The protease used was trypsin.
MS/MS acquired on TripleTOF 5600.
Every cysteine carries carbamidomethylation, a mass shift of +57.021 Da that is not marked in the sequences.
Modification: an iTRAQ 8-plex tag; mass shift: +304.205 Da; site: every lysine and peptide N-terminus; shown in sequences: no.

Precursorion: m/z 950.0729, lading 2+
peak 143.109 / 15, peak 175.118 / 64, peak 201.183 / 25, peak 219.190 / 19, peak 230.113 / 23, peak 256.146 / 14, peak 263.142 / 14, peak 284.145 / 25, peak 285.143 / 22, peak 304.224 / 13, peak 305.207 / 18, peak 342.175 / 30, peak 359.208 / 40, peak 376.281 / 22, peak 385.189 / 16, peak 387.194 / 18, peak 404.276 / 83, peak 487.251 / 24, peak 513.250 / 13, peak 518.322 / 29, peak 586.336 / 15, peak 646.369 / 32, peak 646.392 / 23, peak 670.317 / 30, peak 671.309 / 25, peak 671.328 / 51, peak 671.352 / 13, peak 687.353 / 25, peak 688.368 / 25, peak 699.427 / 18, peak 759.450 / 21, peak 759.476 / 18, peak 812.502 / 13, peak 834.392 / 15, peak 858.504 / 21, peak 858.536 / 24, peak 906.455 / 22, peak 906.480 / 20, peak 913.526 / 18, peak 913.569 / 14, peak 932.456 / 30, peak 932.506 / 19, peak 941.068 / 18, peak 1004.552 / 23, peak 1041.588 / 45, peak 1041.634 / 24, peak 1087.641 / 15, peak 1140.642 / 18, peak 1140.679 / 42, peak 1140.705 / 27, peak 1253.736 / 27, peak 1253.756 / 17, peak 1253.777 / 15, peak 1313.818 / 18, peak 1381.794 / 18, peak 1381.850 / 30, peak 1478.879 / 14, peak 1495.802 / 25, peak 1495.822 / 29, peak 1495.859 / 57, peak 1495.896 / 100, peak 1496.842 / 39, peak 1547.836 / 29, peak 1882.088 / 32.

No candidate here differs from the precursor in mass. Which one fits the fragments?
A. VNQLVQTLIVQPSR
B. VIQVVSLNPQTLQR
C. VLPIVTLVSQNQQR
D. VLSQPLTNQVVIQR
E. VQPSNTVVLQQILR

Choice A (VNQLVQTLIVQPSR).

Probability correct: 99%
Ions assigned: y1 (175.118); y3-NH3 (342.175); y3 (359.208); a1 (376.281); b1 (404.276); b2 (518.322); y5 (586.336); b3 (646.392); y6 (699.427); b4 (759.476); y7 (812.502); b5 (858.536); precursor-H2O²⁺ (941.068); y9 (1041.588); b7 (1087.641); y10 (1140.679); y11 (1253.756); b9 (1313.818); y12 (1381.794); y13 (1495.859)